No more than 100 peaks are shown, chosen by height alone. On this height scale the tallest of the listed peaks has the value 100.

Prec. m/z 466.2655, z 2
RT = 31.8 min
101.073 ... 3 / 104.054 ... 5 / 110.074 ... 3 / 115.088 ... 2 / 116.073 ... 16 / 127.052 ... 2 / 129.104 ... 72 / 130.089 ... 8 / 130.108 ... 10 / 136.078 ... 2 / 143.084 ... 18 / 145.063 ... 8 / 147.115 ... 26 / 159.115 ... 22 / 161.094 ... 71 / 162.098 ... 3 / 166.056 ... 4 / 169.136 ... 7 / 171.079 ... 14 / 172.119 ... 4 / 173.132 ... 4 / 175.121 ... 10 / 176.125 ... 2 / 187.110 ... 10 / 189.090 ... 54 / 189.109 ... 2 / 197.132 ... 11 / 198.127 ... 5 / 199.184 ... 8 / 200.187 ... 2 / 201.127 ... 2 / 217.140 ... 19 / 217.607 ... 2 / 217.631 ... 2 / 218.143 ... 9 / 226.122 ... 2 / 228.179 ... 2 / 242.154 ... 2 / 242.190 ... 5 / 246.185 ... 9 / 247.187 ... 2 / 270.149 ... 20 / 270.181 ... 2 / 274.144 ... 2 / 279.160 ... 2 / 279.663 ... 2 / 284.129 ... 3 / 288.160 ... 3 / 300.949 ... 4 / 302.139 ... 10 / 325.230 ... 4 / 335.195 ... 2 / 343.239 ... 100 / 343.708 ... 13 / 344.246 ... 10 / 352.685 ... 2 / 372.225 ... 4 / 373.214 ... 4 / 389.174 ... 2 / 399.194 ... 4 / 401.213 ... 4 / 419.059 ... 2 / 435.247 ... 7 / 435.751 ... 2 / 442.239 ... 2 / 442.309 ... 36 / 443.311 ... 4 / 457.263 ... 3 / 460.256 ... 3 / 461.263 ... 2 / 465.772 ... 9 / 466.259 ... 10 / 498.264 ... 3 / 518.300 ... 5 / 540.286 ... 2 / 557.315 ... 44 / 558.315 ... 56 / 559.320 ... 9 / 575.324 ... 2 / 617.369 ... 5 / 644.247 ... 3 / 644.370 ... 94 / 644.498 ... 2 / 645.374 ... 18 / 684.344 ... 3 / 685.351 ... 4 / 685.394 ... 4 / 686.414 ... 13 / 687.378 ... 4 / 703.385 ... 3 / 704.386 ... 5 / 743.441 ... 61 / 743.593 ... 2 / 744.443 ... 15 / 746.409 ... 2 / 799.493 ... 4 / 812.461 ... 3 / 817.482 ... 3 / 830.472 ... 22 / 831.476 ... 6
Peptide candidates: {"TSVSDVPVK": "confident, 99%"}
Modified residues: none
Monoisotopic mass: 930.5022 Da
Mass error: +15.3 ppm
Explained intensity: 64%
Bond coverage: 7 of 8
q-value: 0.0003
Protein: Alanine--tRNA ligase (alaS, A0A1D2KAI1)
Position in protein: 729-737
Assigned peaks:
| m/z | ion |
|---|---|
| 129.104 | y1-18 |
| 130.089 | y1-17 |
| 130.108 | y1-18 isotope |
| 147.115 | y1 |
| 159.115 | int SV-28 |
| 161.094 | a2 |
| 162.098 | a2 isotope |
| 169.136 | int VP-28 |
| 171.079 | b2-18 |
| 187.110 | int SV |
| 189.090 | b2 |
| 197.132 | int VP |
| 246.185 | y2 |
| 247.187 | y2 isotope |
| 270.149 | b3-18 |
| 274.144 | int SVS |
| 284.129 | int VSD-18 |
| 288.160 | b3 |
| 302.139 | int VSD |
| 325.230 | y3-18 |
| 343.239 | y3 |
| 372.225 | y7(2+) |
| 389.174 | int SVSD |
| 399.194 | int SDVP |
| 442.309 | y4 |
| 443.311 | y4 isotope |
| 457.263 | parent-18(2+) |
| 644.370 | y6 |
| 645.374 | y6 isotope |
| 743.441 | y7 |
| 744.443 | y7 isotope |
| 812.461 | y8-18 |
| 830.472 | y8 |
| 831.476 | y8 isotope |

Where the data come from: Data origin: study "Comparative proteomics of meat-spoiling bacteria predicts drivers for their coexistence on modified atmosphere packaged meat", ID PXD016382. Sample conditions: material: bacterial cells; medium: meat simulation medium; time: exponential growth phase. Cleaved with trypsin. Spectra from Q Exactive HF-X, fragmentation method HCD.